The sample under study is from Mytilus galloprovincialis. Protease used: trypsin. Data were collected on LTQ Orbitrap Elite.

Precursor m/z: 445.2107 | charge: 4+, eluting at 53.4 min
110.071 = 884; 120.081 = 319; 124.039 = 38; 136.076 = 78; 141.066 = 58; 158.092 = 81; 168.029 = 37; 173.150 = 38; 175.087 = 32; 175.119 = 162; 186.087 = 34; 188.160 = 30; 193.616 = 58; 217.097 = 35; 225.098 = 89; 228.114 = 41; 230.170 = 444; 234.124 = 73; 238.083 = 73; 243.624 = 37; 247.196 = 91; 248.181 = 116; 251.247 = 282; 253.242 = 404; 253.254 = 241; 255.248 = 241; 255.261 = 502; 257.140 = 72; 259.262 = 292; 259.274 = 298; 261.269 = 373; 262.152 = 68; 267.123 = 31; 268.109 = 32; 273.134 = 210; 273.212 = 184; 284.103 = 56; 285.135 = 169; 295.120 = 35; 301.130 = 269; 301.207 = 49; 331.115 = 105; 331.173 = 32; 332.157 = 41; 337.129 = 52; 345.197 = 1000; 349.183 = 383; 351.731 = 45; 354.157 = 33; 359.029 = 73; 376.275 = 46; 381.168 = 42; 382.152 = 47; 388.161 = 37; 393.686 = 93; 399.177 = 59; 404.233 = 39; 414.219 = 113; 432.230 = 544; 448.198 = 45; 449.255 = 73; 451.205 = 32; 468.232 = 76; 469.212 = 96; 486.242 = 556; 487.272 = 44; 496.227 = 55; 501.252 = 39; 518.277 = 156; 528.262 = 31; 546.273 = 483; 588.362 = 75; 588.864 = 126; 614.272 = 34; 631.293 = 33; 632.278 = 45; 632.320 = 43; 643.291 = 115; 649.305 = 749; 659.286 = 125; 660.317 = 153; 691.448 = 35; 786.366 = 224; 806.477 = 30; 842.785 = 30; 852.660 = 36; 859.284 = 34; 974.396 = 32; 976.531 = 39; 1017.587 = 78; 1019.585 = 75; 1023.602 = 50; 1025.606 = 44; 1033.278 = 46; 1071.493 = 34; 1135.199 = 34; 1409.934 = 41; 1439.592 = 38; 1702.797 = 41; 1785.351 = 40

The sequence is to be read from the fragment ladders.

Precursor record: m/z 445.2107 | charge 4+ | neutral mass 1776.814 Da.

y ions read from the C-terminal end; the starting point is water plus a proton (19.018):
y1 175.119: +156.101 = R
y2 262.152: +87.033 = S
y3 349.183: +87.031 = S
y4 486.242: +137.059 = H
y5 649.305: +163.063 = Y
y6 786.366: +137.061 = H
How far from the last y ion to MH+? 991.45 = a gap that this step does not resolve

b series, read from the N-terminus, beginning at a proton (1.007):
b1 345.197: +344.190 = tentatively D, after taking off the terminal +229.16
b2 432.230: +87.033 = S
b3 546.273: +114.043 = N
b4 660.317: +114.044 = N

From b 660.317, y 786.366 and the neutral mass: 332.15 = a gap that this step does not resolve

These steps get as far as [344.190 Da]SNN[332.15 Da]HYHSSR, leaving the gaps open.

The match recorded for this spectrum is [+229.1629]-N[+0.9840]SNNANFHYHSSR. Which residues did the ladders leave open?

[+229.1629]-N[+0.9840] accounts for the 344.190 gap (calc. 344.190).
ANF accounts for the 332.15 gap (calc. 332.148).
The whole peptide comes to 1776.813 Da, against 1776.814 measured.

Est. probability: 99%
Annotation: 175.119 is y1; 262.152 is y2; 349.183 is y3; 486.242 is y4; 243.624 is y4++; 649.305 is y5; 786.366 is y6; 393.686 is y6++; 345.197 is b1; 432.230 is b2; 546.273 is b3; 660.317 is b4; 158.092 is y1-NH3; 331.173 is y3-H2O; 332.157 is y3-NH3; 468.232 is y4-H2O; 469.212 is y4-NH3; 631.293 is y5-H2O; 632.278 is y5-NH3; 414.219 is b2-H2O; 528.262 is b3-H2O; 643.291 is b4-NH3; 404.233 is a2; 518.277 is a3; 632.320 is a4; 186.087 is int(NA); 225.098 is int(HS); 257.140 is int(FH-CO); 273.134 is int(HY-CO); 285.135 is int(FH); 301.130 is int(HY); 388.161 is int(YHS); 399.177 is int(NFH); 448.198 is int(FHY); 110.071 is H immonium; 120.081 is F immonium; 136.076 is Y immonium; 230.170 is tag ion